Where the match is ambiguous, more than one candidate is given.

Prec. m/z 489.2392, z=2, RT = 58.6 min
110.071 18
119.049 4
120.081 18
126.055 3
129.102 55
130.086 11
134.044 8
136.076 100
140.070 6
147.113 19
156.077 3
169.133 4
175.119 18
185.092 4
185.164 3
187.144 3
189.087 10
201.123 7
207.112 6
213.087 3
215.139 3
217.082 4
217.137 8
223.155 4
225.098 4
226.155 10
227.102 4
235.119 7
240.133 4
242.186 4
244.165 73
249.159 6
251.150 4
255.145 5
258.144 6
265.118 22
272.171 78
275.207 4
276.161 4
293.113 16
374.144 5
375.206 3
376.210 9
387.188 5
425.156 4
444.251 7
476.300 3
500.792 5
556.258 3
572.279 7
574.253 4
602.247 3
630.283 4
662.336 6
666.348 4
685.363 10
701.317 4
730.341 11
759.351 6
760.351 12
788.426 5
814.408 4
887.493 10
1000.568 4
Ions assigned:
  136.076 immonium Y
  272.171 y2
  265.118 a2
  175.119 y1
  293.113 b2
  685.363 y6
  572.279 y5
  255.145 y2-NH3
  574.253 b5-NH3
  814.408 y7
Interpretation: YEINADPR - 0.99
Modified residues: none | Formula: C42H64N12O15 | Theoretical neutral mass: 976.4614 Da | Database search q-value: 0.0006 | Organism: Mus musculus | Precursor neutral mass: 976.464 Da

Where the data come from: The sample originates from Mus musculus. The peptides result from digestion with trypsin. Which instrument and fragmentation? Orbitrap Exploris 480 and HCD.